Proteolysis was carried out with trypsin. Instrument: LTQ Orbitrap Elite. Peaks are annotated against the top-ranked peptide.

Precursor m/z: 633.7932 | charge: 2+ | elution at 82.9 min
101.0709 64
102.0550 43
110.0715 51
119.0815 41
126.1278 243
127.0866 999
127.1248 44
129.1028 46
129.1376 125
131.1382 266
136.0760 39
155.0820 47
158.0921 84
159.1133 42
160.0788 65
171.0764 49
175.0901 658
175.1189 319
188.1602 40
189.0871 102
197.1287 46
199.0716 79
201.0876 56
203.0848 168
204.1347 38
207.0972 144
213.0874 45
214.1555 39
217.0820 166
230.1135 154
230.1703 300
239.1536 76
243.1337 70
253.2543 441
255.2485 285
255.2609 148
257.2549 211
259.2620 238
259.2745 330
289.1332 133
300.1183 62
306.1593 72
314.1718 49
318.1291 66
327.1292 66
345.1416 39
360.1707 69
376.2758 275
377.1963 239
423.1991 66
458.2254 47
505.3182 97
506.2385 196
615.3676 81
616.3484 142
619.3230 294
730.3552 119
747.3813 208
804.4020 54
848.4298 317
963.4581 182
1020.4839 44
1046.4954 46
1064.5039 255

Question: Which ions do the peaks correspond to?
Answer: 175.09 a2 | 175.12 y1 | 848.43 y7 | 619.32 y5 | 1064.50 y9 | 377.20 y3 | 747.38 y6 | 506.24 y4 | 963.46 y8 | 203.08 b2 | 289.13 y2-NH3 | 730.36 y6-NH3 | 158.09 y1-NH3 | 306.16 y2 | 360.17 y3-NH3 | 318.13 internal TDT | 327.13 internal DTQ-H2O | 101.07 Q immonium | 300.12 internal TDT-H2O | 314.17 internal LEA | 458.23 internal DTQL | 1046.50 y9-H2O | 102.06 E immonium | 345.14 internal DTQ

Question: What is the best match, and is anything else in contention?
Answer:
1. AMTDTQLEAMR [very high, 99%]

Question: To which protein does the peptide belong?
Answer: Uncharacterized protein (MGAL_10B051171, A0A8B6FB57), residues 203 to 213.

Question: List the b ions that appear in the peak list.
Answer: b2.